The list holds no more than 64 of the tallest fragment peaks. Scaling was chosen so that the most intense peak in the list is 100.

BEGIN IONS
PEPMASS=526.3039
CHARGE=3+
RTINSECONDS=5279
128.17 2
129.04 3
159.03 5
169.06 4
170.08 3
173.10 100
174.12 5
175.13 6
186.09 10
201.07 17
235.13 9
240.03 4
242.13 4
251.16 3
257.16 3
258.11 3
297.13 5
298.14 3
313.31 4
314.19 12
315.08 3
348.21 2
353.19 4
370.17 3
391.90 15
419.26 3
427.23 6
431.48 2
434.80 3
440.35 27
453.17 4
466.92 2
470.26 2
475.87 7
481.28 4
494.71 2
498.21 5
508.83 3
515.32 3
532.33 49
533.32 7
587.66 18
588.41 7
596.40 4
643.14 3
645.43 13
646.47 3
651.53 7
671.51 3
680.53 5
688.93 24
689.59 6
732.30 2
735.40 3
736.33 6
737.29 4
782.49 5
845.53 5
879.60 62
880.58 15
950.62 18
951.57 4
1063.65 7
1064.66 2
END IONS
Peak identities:
- a2, 173.10
- y1, 175.13
- b2, 201.07
- b6^2+ or y5-18^2+, 314.19
- y6^2+, 391.90
- y7^2+, 440.35
- y8^2+, 475.87
- y4-17, 515.32
- y4, 532.33
- y4 13C, 533.32
- y10^2+, 596.40
- y5, 645.43
- y5 13C, 646.47
- y12^2+, 688.93
- y6, 782.49
- y7, 879.60
- y7 13C, 880.58
- y8, 950.62
- y8 13C, 951.57
- y9, 1063.65
- y9 13C, 1064.66
Proposed peptide: SLGQQLAPHLPFLR
ID confidence: 0.99
Runners-up: none found
Modified residues: none | Formula: C73H117N21O18 | Calculated mass: 1575.8885 Da | Error: +0.8 ppm | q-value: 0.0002 | Observed mass: 1575.890 Da | Stretches of unproven order: S1-L2, G3-Q4, P11-L13

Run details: The study's record names Rhizobium sp. Leaf68 and Sphingomonas sp. Leaf257. The digesting enzyme was trypsin. The spectra come from Orbitrap Fusion, and fragmentation was by HCD. Expect fragment mass errors of up to 0.5 m/z.